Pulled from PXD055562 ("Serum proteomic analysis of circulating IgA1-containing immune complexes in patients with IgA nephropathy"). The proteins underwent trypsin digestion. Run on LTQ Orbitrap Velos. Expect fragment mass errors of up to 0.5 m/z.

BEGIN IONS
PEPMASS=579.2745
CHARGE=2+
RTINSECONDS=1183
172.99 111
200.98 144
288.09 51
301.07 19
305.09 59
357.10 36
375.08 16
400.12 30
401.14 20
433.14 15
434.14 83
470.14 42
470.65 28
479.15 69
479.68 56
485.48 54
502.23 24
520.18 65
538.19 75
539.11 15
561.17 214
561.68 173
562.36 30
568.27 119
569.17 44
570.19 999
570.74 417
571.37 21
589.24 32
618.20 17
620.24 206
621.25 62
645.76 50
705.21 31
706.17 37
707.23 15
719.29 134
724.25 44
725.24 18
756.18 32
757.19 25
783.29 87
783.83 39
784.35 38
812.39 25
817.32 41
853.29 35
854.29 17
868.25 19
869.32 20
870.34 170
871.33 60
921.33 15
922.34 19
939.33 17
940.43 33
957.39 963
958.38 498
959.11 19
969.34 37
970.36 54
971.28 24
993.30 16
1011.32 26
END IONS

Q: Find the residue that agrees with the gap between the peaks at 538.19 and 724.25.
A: The residue mass of tryptophan (W) is 186.08, which matches the gap of 186.06.

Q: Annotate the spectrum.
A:
- a2, 172.99
- b2, 200.98
- y3, 305.09
- b4-H2O, 357.10
- b4, 375.08
- y4, 434.14
- y8^2, 479.15
- b5-H2O, 520.18
- b5, 538.19
- b5+i, 539.11
- precursor-H2O^2, 570.19
- y5, 620.24
- y5+i, 621.25
- b6-H2O, 706.17
- b6-H2O+i, 707.23
- b6, 724.25
- b6+i, 725.24
- y6, 783.29
- y7, 870.34
- y7+i, 871.33
- b8-H2O, 922.34
- y8-H2O, 939.33
- y8, 957.39
- y8+i, 958.38
- b9, 1011.32

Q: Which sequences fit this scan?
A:
#1 SLSSYWESAK: confident

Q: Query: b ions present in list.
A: b2, b4, b5, b6 and b9.

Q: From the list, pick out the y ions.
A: y3, y4, y5, y6, y7 and y8.

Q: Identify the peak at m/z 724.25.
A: The ion b6 accounts for m/z 724.25: the first 6 residues (SLSSYW), charge 1+.